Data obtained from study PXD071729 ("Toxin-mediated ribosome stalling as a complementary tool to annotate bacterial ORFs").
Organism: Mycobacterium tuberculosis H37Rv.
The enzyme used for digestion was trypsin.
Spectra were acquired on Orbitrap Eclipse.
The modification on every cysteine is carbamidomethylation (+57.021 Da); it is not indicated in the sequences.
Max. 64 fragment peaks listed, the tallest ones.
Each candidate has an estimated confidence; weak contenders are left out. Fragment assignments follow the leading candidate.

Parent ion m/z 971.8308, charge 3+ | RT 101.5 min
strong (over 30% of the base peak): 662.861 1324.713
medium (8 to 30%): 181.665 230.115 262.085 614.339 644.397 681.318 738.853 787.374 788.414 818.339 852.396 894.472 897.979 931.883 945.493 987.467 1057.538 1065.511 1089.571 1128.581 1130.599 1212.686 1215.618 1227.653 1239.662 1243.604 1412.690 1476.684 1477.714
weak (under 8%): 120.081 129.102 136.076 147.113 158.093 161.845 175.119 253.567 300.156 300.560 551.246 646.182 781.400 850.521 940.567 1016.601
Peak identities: 129.102 is y1-H2O, 136.076 is imm. Y, 147.113 is y1, 262.085 is b2, 614.339 is y12 2+, 644.397 is y6, 662.861 is y13 2+, 738.853 is b14 2+, 852.396 is b7, 945.493 is y19-H2O 2+, 1130.599 is y11, 1215.618 is b12-H2O, 1227.653 is y12, 1324.713 is y13, 1412.690 is b14-CH4SO, 1476.684 is b14
Candidates:
1) M[Oxidation]NSAYIRPGGVAQDLPPNAATEIAEALK (confidence 0.90)
Chemical formula: C126H205N35O42S
Calculated mass: 2912.4702 Da
Error: +0.1 ppm
Bonds covered: 8 of 27
Protein's organism: Mycobacterium tuberculosis
Neutral mass: 2912.471 Da
Order not fixed by the main ion series: M1-N2, S3-R7, P8-D14, N18-E22, I23-L27